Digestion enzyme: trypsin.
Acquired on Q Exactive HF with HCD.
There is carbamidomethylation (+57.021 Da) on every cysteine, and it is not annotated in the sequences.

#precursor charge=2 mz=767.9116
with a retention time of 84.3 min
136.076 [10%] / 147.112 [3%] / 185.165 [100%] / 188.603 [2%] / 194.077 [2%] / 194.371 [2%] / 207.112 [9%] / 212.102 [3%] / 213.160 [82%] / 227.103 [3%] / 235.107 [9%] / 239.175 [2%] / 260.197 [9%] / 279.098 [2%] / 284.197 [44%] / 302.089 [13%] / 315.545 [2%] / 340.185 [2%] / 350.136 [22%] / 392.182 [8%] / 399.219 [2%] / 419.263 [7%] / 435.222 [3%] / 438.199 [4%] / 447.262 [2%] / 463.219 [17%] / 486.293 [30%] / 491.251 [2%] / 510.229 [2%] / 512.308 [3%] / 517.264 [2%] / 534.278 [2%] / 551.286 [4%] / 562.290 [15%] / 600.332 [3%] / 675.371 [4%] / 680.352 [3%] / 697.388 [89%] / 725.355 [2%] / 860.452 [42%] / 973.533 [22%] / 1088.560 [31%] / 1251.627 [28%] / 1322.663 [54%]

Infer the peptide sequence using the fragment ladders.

Precursor neutral mass is 1533.809 Da (m/z 767.9116, charge state 2+).

y ladder, starting at 19.018 for water plus a proton, read from the C-terminus:
y1 147.112: +128.094 = K
y2 260.197: +113.085 = L/I
y4 486.293: +226.096 = a gap consistent with E + P
y5 600.332: +114.039 = N
y6 697.388: +97.056 = P
y7 860.452: +163.064 = Y
y8 973.533: +113.081 = L/I
y9 1088.560: +115.027 = D
y10 1251.627: +163.067 = Y
y11 1322.663: +71.036 = A
Delta (MH+ - last y): 212.15 = a gap consistent with L/I + V

b ladder, starting at 1.007 for a proton, read from the N-terminus:
b2 213.160: +212.153 = a gap consistent with L/I + V
b3 284.197: +71.037 = A
b4 447.262: +163.065 = Y
b5 562.290: +115.028 = D
b6 675.371: +113.081 = L/I

Sequence with mass gaps: [gap 212.153]AYDLYPN[gap 226.096]LK. L is written for L/I.

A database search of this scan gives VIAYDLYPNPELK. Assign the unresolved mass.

212.153 = VI (calculated 212.152)
226.096 = PE (calculated 226.095)
Its calculated mass is 1533.808 Da, and the precursor gives 1533.809.

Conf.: very strong
Peak labels: 136.076 immonium Y; 147.112 y1; 185.165 a2; 207.112 internal AY-CO; 212.102 internal PN; 213.160 b2; 227.103 internal PE; 235.107 internal AY; 260.197 y2; 279.098 internal YD; 284.197 b3; 340.185 internal PEL; 350.136 internal AYD; 392.182 internal YDL; 419.263 a4; 438.199 internal PNPE; 447.262 b4; 463.219 internal IAYD; 486.293 y4; 551.286 internal PNPEL; 562.290 b5; 600.332 y5; 675.371 b6; 697.388 y6; 860.452 y7; 973.533 y8; 1088.560 y9; 1251.627 y10; 1322.663 y11